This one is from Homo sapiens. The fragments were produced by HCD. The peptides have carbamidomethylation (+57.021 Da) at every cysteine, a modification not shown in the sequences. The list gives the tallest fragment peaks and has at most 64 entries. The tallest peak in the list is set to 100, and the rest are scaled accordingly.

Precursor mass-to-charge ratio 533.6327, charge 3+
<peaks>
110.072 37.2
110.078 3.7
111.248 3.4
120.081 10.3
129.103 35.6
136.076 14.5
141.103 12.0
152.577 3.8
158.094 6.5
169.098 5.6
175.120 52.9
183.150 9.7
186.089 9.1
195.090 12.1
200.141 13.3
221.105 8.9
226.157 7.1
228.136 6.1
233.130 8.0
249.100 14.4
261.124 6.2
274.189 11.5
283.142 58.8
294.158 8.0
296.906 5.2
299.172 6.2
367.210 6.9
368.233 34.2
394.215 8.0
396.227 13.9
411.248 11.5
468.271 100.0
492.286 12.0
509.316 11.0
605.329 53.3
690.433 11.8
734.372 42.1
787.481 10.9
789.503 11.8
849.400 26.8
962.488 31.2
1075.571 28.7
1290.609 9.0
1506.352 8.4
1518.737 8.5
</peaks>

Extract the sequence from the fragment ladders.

The uncharged mass of the precursor at m/z 533.6327 (3+) is 1597.876 Da.

Series: y; read from: C-terminus; start: water plus a proton (19.018):
y1 175.120: +156.102 = R
y2 274.189: +99.069 = V
y3 411.248: +137.059 = H
y4 468.271: +57.023 = G
y5 605.329: +137.058 = H
y6 734.372: +129.043 = E
y7 849.400: +115.028 = D
y8 962.488: +113.088 = L/I
y9 1075.571: +113.083 = L/I
Last y ion to MH+: 523.31 = a gap, left open

These steps get as far as [523.31]LLDEHGHVR, leaving the gaps open. I and L are not distinguished.

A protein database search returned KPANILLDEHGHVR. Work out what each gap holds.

- KPANI: calculated 523.312, observed 523.31
Peptide mass: 1597.869 Da (calculated).

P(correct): 0.99
Interpreted peaks: imm. H = 110.07, internal-PA-CO = 141.10, y1-NH3 = 158.09, internal-PA = 169.10, y1 = 175.12, internal-AN = 186.09, internal-HG = 195.09, internal-NI-CO = 200.14, b2 = 226.16, internal-NI = 228.14, y2 = 274.19, internal-PAN = 283.14, internal-GHV = 294.16, internal-ANI = 299.17, b4-NH3 = 394.22, internal-PANI = 396.23, y3 = 411.25, y4 = 468.27, y5 = 605.33, y6 = 734.37, y7 = 849.40, y8 = 962.49, y9 = 1075.57